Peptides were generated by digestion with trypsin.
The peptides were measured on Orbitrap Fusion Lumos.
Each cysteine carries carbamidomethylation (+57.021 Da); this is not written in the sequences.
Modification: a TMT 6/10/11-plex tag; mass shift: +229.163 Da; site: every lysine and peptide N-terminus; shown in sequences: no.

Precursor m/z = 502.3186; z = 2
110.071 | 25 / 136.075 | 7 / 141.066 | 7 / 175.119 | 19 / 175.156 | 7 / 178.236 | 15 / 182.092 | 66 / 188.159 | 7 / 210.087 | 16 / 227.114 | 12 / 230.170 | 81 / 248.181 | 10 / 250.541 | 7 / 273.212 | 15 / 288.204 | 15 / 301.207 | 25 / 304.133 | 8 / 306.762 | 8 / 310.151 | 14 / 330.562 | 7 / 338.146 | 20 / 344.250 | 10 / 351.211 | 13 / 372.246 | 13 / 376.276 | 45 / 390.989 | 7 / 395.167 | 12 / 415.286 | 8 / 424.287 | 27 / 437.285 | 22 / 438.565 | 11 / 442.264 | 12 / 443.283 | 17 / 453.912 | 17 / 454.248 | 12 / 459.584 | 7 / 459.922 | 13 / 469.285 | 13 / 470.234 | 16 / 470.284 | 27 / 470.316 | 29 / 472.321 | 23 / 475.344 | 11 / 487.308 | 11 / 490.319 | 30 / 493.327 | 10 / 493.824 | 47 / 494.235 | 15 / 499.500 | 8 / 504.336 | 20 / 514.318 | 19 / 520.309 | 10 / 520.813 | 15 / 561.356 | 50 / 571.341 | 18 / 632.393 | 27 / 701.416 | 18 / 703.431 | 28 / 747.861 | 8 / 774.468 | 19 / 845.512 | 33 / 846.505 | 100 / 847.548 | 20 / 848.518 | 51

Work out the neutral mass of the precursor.
That works out to 1002.623 Da: (m/z − 1.00728) × 2.

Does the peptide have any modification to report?
No reportable modification.

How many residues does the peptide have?
It contains 7 residues.

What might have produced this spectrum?
AAAAGGK
Reliability: very strong, 98%

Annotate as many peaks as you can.
230.170 → tag ion
273.212 → a1
301.207 → b1
344.250 → a2
372.246 → b2
376.276 → y1
415.286 → a3
443.283 → b3
490.319 → y3
514.318 → b4
561.356 → y4
571.341 → b5
632.393 → y5
703.431 → y6

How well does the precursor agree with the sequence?
-0.1 ppm, based on a calculated m/z of 502.3187.

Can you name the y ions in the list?
y1, y3, y4, y5 and y6.

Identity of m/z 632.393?
You are looking at y5 at m/z 632.393, which corresponds to the last 5 residues (AAGGK), charge 1+.